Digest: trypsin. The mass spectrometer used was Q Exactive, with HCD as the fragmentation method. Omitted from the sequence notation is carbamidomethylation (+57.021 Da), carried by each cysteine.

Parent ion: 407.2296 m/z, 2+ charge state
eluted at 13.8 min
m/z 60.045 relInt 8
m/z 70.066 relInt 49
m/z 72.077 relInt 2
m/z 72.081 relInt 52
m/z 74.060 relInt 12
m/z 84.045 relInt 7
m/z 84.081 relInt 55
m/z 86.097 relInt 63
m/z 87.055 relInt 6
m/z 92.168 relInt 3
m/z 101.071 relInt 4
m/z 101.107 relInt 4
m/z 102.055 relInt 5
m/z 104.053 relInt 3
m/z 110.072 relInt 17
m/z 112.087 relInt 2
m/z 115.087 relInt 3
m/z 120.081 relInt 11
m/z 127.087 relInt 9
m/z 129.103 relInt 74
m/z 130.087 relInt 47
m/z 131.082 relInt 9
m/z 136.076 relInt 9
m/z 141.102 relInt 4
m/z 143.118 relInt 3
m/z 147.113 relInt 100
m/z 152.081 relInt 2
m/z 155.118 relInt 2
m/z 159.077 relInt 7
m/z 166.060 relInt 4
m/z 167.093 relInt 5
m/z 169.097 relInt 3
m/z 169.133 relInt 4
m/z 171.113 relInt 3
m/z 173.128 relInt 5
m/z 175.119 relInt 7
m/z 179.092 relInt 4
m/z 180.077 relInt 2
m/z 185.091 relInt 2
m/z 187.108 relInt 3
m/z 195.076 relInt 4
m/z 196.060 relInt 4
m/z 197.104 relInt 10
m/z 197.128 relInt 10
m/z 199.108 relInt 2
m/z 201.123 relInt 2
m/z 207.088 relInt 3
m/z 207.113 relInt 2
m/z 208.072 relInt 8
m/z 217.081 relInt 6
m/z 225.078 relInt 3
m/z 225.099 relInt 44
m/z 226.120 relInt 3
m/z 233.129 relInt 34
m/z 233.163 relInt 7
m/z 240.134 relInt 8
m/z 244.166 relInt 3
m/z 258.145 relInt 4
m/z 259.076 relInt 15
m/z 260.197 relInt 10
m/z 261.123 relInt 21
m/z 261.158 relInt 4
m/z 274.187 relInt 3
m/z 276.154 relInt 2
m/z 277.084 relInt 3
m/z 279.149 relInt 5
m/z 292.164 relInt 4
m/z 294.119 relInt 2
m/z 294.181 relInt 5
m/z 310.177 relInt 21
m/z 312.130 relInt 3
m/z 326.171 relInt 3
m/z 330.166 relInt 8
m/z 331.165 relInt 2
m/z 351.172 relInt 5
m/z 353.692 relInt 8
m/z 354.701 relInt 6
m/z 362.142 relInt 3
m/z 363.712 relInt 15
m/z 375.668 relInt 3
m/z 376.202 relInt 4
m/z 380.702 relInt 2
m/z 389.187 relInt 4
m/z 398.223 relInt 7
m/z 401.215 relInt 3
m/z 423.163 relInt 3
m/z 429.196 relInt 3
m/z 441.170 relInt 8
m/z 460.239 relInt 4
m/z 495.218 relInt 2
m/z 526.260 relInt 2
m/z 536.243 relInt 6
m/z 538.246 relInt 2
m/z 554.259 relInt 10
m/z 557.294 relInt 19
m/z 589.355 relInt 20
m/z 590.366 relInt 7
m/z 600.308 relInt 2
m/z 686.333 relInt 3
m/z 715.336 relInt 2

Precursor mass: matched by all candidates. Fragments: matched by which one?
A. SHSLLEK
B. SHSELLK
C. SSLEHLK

The answer is B. Ion matches (b and y): 6 for A, 8 for B and 4 for C.

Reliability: 99%
Explained peaks: y1 at 147.113 | y2 at 260.197 | y5 at 589.355 | y6++ at 363.712 | b2 at 225.099 | b3 at 312.130 | b4 at 441.170 | b5 at 554.259 | y1-H2O at 129.103 | y1-NH3 at 130.087 | b2-H2O at 207.088 | b3-H2O at 294.119 | b4-H2O at 423.163 | b5-H2O at 536.243 | a1 at 60.045 | a2 at 197.104 | a5 at 526.260 | prec-H2O++ at 398.223 | int. SEL at 330.166 | immonium E-H2O at 84.045 | immonium K-NH3 at 84.081 | immonium L/I at 86.097 | immonium K at 101.107 | immonium E at 102.055 | immonium H at 110.072